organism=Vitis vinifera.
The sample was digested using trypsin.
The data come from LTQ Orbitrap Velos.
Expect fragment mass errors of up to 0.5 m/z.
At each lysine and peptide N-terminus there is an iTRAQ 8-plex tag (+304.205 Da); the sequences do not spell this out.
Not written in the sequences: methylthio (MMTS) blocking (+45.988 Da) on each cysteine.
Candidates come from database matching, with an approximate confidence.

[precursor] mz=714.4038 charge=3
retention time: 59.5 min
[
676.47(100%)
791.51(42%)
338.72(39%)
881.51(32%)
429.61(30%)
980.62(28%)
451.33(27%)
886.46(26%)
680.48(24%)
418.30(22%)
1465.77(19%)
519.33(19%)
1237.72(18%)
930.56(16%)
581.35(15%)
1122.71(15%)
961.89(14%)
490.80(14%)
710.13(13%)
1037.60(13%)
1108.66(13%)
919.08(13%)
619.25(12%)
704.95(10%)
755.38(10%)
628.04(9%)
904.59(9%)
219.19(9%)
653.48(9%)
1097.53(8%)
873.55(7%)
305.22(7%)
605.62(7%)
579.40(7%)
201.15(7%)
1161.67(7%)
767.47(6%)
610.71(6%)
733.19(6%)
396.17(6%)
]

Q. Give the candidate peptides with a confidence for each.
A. IYVSNVGAELDPQK, 99%

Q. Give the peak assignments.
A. 338.72 -> y3++, 396.17 -> y4++, 418.30 -> b1, 451.33 -> y1, 490.80 -> b6++, 519.33 -> b7++, 579.40 -> y2, 581.35 -> b2 or y8++, 619.25 -> b9++, 676.47 -> y3, 680.48 -> b3, 767.47 -> b4, 791.51 -> y4, 881.51 -> b5, 886.46 -> y5-H2O, 904.59 -> y5, 980.62 -> b6, 1037.60 -> b7, 1108.66 -> b8, 1161.67 -> y8, 1237.72 -> b9, 1465.77 -> b11

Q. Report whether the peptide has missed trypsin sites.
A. It has none.